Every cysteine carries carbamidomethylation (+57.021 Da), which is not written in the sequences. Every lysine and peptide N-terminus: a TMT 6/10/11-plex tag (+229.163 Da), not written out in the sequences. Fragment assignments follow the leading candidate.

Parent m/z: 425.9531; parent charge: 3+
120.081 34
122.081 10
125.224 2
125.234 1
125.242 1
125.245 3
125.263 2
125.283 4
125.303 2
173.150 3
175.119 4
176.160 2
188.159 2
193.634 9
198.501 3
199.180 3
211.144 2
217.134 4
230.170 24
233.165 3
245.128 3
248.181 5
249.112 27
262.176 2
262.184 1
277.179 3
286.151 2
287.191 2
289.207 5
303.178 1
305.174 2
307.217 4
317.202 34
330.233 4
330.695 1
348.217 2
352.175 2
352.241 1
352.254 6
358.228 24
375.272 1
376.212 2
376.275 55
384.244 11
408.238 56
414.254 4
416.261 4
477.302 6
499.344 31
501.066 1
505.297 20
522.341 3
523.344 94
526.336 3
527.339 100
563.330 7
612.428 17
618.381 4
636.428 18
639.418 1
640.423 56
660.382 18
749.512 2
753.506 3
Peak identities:
376.275  y1 +K
523.344  y2 +F
262.176  y2(2+)
636.428  y3 +I
749.512  y4 +L
317.202  b1 +S
414.254  b2 +P
527.339  b3 +L
640.423  b4 +L
753.506  b5 +I
289.207  a1
499.344  a3
612.428  a4
211.144  int(PL)
120.081  imm. F
230.170  intact tag
ID: SPLLIFK (confidence 0.99)
Elemental formula: C57[13C]8H108N10[15N]2O13
Monoisotopic mass: 1274.8368 Da
Share of listed intensity explained: 63%
Cleavages seen: 6 of 6
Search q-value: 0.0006
Protein's organism: Gadus morhua
Neutral mass: 1274.837 Da

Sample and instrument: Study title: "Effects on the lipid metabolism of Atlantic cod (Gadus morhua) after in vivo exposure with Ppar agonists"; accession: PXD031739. Species: Gadus morhua. Liver lysed in urea, trypsin digested, TMT 10-plex labelled, high-pH reversed-phase fractionated into 8 fractions, 2-hour nano-LC gradient, Q Exactive HF. Conditions of this sample: material: liver. Protease used: trypsin. Fragmented using HCD.